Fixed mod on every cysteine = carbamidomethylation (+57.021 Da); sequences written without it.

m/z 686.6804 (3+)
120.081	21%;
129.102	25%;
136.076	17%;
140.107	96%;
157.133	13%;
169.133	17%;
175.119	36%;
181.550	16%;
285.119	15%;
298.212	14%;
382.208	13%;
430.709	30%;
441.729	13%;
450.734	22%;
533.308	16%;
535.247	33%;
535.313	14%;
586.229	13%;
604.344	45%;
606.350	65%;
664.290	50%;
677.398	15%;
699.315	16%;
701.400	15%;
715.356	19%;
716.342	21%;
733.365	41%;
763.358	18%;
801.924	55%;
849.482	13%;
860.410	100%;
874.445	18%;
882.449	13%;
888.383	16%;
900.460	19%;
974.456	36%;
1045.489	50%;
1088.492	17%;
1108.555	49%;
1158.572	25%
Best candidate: QMSGAQIK[Propionyl]IANPVEGSTDR
Estimated confidence: 90%
Molecular formula: C85H144N26O31S | Calculated monoisotopic mass: 2057.0212 Da | Error: -0.9 ppm | Intensity explained: 46% | Source protein: Poly(rC)-binding protein 2 (PCBP2, Q15366) | Location: 315-333 | Organism: Homo sapiens | Measured neutral mass: 2057.019 Da | Stretches of unproven order: Q1-I7, G15-D18
Peak identities: 175.119: y1, 298.212: int. IK[Propionyl], 382.208: int. ANPV, 430.709: y8++, 441.729: b8-H2O++, 450.734: b8++, 535.247: y5, 586.229: b6-NH3, 664.290: y6, 699.315: b7-NH3, 716.342: b7, 763.358: y7, 860.410: y8, 882.449: b8-H2O, 900.460: b8, 974.456: y9, 1045.489: y10, 1158.572: y11

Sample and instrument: The study covers Escherichia coli and Homo sapiens. Experimental condition: strain: A549; material: cells; treatment: 4% formaldehyde fixation; dose: 1 mM labeling reagent; time: 30 min labeling; medium: Ham's F-12K with 10% FBS. Digestion protease: trypsin. Fragmentation by HCD; spectra measured on Orbitrap Eclipse.